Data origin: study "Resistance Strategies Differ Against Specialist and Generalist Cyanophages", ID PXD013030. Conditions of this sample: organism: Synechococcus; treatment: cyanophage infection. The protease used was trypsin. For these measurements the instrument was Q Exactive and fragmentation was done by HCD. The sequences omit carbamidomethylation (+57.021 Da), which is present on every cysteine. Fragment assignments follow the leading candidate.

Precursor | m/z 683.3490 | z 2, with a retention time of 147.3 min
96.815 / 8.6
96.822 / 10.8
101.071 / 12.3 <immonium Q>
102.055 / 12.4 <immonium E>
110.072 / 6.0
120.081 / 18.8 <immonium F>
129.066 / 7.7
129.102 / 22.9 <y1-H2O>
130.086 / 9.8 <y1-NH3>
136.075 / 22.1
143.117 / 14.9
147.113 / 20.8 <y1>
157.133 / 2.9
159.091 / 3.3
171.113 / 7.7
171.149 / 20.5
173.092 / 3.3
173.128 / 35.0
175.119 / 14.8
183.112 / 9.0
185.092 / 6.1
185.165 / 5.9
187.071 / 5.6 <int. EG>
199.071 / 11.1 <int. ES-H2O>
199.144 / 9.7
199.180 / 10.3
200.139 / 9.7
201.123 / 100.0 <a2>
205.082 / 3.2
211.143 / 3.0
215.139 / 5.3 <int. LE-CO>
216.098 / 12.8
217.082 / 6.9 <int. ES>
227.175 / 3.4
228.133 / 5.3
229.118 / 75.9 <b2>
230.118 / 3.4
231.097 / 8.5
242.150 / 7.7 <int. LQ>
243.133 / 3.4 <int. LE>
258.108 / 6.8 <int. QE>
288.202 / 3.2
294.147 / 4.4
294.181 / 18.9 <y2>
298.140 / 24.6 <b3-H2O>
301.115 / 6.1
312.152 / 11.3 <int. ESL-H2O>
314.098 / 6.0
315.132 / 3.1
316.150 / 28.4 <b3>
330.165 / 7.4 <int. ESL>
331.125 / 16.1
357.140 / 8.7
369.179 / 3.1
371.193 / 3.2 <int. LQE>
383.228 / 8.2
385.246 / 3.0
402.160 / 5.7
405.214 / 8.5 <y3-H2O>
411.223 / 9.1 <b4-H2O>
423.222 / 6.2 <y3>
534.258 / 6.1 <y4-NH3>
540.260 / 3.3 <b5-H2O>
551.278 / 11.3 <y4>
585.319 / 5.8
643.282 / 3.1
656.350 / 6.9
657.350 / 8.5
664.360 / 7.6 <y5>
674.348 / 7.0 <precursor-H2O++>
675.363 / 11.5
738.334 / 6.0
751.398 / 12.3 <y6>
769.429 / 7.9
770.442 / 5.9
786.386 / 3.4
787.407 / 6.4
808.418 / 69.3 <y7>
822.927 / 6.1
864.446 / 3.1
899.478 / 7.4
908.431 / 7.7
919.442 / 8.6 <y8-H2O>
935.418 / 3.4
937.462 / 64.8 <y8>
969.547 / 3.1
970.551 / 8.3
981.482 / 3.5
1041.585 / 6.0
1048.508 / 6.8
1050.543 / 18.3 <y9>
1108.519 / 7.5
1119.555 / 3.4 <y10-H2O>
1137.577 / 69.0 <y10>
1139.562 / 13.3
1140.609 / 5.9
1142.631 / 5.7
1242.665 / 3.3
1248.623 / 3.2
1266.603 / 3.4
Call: VESLEGSLQEFK (99%)
Modifications: none
Matched intensity: 60%
Precursor neutral mass: 1364.683 Da
Probable co-eluting peptide: TNDAAGDGTTTATVLAHAMVK, 3+, precursor 682.34. Ions: b2 216.098, b3 331.125, b4 402.160, y5 585.319, y6 656.350, y9 969.547